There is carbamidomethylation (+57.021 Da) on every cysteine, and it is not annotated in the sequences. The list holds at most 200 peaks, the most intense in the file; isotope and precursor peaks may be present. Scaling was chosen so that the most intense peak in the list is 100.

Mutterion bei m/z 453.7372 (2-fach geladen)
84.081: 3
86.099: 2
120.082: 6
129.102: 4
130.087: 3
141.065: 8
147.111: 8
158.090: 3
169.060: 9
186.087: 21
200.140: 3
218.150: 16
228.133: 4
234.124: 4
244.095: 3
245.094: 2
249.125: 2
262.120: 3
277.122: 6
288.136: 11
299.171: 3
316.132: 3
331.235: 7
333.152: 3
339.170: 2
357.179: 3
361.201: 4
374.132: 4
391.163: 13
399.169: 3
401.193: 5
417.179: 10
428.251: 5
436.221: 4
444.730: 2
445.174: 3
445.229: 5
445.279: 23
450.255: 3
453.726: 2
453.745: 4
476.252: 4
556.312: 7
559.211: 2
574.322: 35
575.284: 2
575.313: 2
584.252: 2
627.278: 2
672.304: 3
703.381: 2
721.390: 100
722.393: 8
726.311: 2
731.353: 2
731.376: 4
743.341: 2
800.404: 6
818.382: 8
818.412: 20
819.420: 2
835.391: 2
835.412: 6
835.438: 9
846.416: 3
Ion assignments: imm. K-NH3 84.081 | imm. L/I 86.099 | imm. F 120.082 | y(1)-H2O 129.102 | y(1)-NH3 130.087 | y(1) 147.111 | a(2) 158.090 | b(2)-NH3 169.060 | b(2) 186.087 | y(2)-H2O 200.140 | y(2) 218.150 | internal NL 228.133 | internal NF-CO 234.124 | internal EN 244.095 | internal NF 262.120 | internal NLA 299.171 | b(3)-NH3 316.132 | y(3) 331.235 | b(3) 333.152 | internal ENL-H2O 339.170 | internal ENL 357.179 | y(6)²⁺ 361.201 | internal NFE 391.163 | y(4)-NH3 428.251 | parent-H2O²⁺ 444.730 | b(4)-NH3 445.174 | parent-NH3²⁺ 445.229 | y(4) 445.279 | y(5)-H2O 556.312 | b(5)-NH3 559.211 | y(5) 574.322 | b(6)-NH3 672.304 | y(6)-H2O 703.381 | y(6) 721.390 | y(6)+i 722.393 | b(7)-NH3 743.341 | y(7)-NH3 818.412 | y(7)-NH3+i 819.420 | y(7) 835.438
Best match: ANFENLAK - 99%
Calculated mass: 905.4607 Da
Intensity explained: 77%
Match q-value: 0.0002
From protein: Src substrate cortactin (CTTN, Q14247)
Species: Homo sapiens
Order not shown by the fragments: none

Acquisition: Sampled organism(s): Homo sapiens. The sample: strain: TIG-120; material: dermal fibroblast cells. For digestion, trypsin was used. Mass spectrometer used: TripleTOF 5600.